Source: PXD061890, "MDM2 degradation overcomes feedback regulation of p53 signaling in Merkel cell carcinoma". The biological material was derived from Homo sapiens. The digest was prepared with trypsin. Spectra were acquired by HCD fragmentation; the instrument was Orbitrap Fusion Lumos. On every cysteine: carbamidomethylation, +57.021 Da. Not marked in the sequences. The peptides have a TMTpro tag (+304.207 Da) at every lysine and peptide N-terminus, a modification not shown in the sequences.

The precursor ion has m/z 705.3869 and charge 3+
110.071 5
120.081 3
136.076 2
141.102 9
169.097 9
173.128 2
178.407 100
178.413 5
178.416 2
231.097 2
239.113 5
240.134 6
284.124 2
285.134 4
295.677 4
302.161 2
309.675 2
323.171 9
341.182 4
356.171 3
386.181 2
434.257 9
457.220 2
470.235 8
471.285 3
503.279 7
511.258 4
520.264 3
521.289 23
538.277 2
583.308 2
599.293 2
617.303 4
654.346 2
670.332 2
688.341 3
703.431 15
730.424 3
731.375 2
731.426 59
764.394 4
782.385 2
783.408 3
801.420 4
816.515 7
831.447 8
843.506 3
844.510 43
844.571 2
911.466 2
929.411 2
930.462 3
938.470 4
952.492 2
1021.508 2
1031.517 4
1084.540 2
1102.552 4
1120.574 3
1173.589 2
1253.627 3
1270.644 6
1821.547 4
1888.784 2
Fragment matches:
110.071: imm H
120.081: imm F
141.102: PA-28 internal
169.097: PA internal
231.097: TE internal
239.113: HT internal
240.134: PAA internal
285.134: FH internal
341.182: PAAT internal
356.171: AFH internal
386.181: FHT internal
434.257: b1
457.220: y8-17^2
470.235: y4
503.279: b2-18
521.289: b2
583.308: PAATEL internal
599.293: y5-18
617.303: y5
670.332: y6-18
688.341: y6
703.431: a4
731.426: b4
783.408: y7-18
801.420: y7
816.515: a5
844.510: b5
930.462: y8
1031.517: y9
1084.540: y10-18
1102.552: y10
1173.589: y11
1253.627: y12-17
1270.644: y12
Proposed peptide: ESPLLPAATELAFHTVN
Confidence: 99%
Modified residues: only the fixed ones; Chemical formula: C90[13C]7H153N21[15N]2O29; Precursor mass error: +0.4 ppm; Bonds covered: 12 of 16; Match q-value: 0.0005; Source protein: DnaJ homolog subfamily C member 13 (DNAJC13, O75165); Protein positions: 1415-1431; Neutral mass: 2113.139 Da; Termini: one end was not made by the enzyme